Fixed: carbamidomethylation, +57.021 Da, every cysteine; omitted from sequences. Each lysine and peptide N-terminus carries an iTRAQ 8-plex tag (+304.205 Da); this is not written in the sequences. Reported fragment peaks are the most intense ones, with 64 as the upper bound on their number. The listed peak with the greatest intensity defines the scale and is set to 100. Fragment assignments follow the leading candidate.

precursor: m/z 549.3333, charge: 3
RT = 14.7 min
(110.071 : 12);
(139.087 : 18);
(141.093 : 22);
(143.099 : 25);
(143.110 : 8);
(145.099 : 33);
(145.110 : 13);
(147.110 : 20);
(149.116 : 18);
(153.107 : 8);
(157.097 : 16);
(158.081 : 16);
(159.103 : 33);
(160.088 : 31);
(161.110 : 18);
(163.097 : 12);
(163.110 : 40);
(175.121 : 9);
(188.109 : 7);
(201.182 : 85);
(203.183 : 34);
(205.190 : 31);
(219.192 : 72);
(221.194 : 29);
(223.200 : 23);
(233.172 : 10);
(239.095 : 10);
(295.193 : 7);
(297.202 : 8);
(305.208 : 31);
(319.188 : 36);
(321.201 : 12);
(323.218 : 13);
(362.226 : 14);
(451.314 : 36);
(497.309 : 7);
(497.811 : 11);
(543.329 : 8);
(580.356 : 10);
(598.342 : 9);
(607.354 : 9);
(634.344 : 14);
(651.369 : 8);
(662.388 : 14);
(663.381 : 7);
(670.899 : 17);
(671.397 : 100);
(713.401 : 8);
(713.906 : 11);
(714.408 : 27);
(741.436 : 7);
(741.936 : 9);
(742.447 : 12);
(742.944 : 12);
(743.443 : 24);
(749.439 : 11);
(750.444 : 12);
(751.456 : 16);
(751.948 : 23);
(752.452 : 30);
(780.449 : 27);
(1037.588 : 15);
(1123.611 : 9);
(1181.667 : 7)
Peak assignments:
451.314: y1 +K
580.356: y2 +E
634.344: b4
598.342: b6++ +KE
543.329: precursor-H2O+++
Hits: {"GTGNKEK": "90%"}
PTMs: only the fixed ones | Chemical formula: C50[13C]21H124N19[15N]3O21 | Precursor mass error: -8.9 ppm | Cleavages seen: 3 of 6 | Precursor neutral mass: 1644.978 Da | Residues the ladder does not order: G1-N4

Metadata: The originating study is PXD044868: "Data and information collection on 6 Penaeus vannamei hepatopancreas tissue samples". The sample was prepared from Penaeus vannamei. Digestion protease: trypsin. Measurements were performed with Q Exactive HF as the instrument.